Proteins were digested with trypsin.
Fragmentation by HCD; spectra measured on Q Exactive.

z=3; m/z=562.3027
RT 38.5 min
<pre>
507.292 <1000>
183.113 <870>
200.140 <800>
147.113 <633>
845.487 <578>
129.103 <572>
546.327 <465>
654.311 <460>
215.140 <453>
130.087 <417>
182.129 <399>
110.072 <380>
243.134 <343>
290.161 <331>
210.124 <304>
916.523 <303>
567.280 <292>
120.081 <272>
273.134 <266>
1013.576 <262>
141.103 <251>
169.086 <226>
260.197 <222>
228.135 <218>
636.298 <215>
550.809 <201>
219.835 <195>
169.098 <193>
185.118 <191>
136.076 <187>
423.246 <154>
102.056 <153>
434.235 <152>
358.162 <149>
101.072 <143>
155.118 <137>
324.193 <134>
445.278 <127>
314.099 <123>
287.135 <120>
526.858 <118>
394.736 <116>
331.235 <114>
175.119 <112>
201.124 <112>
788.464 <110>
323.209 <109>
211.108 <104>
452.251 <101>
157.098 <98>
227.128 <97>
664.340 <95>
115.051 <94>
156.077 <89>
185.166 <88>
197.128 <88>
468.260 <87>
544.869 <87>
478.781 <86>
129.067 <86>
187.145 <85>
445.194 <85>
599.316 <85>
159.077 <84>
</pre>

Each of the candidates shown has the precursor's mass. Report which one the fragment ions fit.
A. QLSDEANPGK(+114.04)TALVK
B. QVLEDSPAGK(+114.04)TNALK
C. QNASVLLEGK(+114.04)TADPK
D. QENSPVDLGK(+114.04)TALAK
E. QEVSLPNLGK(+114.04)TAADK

Chosen: B (QVLEDSPAGK(+114.04)TNALK). Number of matched b and y ions: 1 for A, 14 for B, 1 for C, 2 for D and 1 for E.

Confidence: secure, 99%
Explained peaks: y1+ at 147.113; y2+ at 260.197; y3+ at 331.235; y4+ at 445.278; y5+ at 546.327; y6+ at 788.464; y6++ at 394.736; y7+ at 845.487; y7++ at 423.246; y8+ at 916.523; y9+ at 1013.576; y9++ at 507.292; y10++ at 550.809; b2+ at 228.135; y1-H2O+ at 129.103; y1-NH3+ at 130.087; y11-H2O++ at 599.316; b2-H2O+ at 210.124; b2-NH3+ at 211.108; b3-H2O+ at 323.209; b3-NH3+ at 324.193; b4-H2O+ at 452.251; b5-H2O+ at 567.280; b6-H2O+ at 654.311; a1+ at 101.072; a2+ at 200.140; int AG at 129.067; int PA-CO at 141.103; int PA at 169.098; int LE-CO at 215.140; int LE at 243.134; int TNA at 287.135; int LED at 358.162; int LEDS at 445.194; int PAGK(+114.04) at 468.260; imm E at 102.056